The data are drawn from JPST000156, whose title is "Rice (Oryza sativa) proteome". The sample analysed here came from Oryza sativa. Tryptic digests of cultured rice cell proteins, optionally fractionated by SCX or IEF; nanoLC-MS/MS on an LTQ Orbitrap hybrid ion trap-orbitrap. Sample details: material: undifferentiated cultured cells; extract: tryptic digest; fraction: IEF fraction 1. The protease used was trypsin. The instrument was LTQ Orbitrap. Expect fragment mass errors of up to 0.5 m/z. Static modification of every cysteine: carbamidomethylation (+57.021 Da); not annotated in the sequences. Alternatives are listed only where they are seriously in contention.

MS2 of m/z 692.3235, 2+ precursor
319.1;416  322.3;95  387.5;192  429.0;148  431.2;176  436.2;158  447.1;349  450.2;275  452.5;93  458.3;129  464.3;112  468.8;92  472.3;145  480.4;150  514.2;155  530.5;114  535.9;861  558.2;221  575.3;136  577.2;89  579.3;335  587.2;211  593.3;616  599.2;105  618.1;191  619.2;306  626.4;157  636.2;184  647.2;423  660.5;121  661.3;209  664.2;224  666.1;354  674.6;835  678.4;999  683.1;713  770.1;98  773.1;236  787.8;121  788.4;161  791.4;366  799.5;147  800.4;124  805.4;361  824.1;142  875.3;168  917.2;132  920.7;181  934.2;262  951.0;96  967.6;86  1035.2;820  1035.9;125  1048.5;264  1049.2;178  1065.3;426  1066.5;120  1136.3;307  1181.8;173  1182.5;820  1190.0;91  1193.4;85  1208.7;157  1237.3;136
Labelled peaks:
- 319.1: y3 +ATK
- 450.2: y4 +M
- 579.3: y5 +E
- 678.4: y6 +V
- 791.4: y7 +L
- 1035.2: y9 +DE
- 1182.5: y10 +F
- 464.3: b4
- 593.3: b5 +E
- 805.4: b7 +LV
- 934.2: b8 +E
- 1065.3: b9 +M
- 1136.3: b10 +A
- 1237.3: b11 +T
- 661.3: y6-NH3
- 447.1: b4-NH3
- 575.3: b5-H2O
- 1048.5: b9-NH3
- 436.2: a4
- 683.1: p-H2O^2+
- 1066.5: b9 isotope
Top candidate: SNFDELVEMATK (confidence 99%)
Molecular formula: C59H94N14O22S
Calculated mass: 1382.6388 Da
Error: -4.6 ppm
Cleavages seen: 10 of 11
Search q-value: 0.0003
Observed mass: 1382.632 Da
Residues the ladder does not order: S1-N2